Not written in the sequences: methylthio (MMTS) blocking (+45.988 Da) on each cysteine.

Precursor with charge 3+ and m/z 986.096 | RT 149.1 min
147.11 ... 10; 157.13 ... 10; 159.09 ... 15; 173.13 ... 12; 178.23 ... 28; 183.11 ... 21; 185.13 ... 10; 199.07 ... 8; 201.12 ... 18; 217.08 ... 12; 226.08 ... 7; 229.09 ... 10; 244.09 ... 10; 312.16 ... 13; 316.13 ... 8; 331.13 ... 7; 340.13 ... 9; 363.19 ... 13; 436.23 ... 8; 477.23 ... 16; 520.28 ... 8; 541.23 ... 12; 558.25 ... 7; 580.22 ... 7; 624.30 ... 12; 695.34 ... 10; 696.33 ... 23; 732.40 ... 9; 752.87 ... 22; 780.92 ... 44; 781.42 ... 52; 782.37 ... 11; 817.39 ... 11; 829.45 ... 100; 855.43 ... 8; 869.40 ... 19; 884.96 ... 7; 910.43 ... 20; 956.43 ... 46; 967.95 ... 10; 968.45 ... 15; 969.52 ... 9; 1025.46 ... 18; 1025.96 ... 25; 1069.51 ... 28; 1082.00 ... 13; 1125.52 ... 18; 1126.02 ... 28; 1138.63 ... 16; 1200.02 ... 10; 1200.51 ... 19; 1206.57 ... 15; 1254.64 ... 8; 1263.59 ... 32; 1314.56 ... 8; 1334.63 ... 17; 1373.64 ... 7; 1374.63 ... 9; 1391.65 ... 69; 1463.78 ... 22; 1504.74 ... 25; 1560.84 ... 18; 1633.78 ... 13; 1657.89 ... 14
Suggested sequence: LSENNCSLDDWEIGAGHLSSSAFNSEK [99%]
Modifications: only the fixed ones | Theoretical neutral mass: 2955.2651 Da | Bonds covered: 22 of 26 | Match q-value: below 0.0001 | Protein: LIM domain and actin-binding protein 1 (Lima1, Q9ERG0) | Protein positions: 224-250 | Taxon: Mus musculus | Stretches of unproven order: L1-S2, E3-N5, S25-E26
Fragment matches: 147.11 y1, 159.09 immonium W, 173.13 a2, 183.11 b2-H2O, 199.07 int SE-H2O, 201.12 b2, 217.08 int SE, 226.08 int EN-H2O, 229.09 int NN, 244.09 int EN, 312.16 b3-H2O, 316.13 int WE, 331.13 int SEN, 363.19 y3, 477.23 y4, 541.23 b5-NH3, 558.25 b5, 624.30 y5, 695.34 y6, 696.33 y14++, 752.87 y15++, 782.37 y7, 817.39 y16++, 869.40 y8, 910.43 y17++, 956.43 y9, 967.95 y18++, 968.45 y18++ M+1, 1025.46 y19++, 1025.96 y19++ M+1, 1069.51 y10, 1082.00 y20++, 1125.52 y21++, 1126.02 y21++ M+1, 1200.02 y22++, 1200.51 y22++ M+1, 1206.57 y11, 1263.59 y12, 1334.63 y13, 1373.64 y14-H2O, 1374.63 y14-NH3, 1391.65 y14, 1504.74 y15, 1633.78 y16

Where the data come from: Taxon: Mus musculus. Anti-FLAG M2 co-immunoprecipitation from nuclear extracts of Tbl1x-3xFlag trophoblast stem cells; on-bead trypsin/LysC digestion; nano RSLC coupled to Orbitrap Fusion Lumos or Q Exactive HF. Recorded for this sample: strain: TSGFP trophoblast stem cell line; material: trophoblast stem cells; genotype: Tbl1x-3xFlag overexpression; treatment: PD0325901; dose: 3 µM; extract: anti-FLAG co-immunoprecipitation of nuclear extract, on-bead digest; method: Orbitrap Fusion Lumos. The proteins underwent trypsin digestion. Fragmentation was carried out by HCD.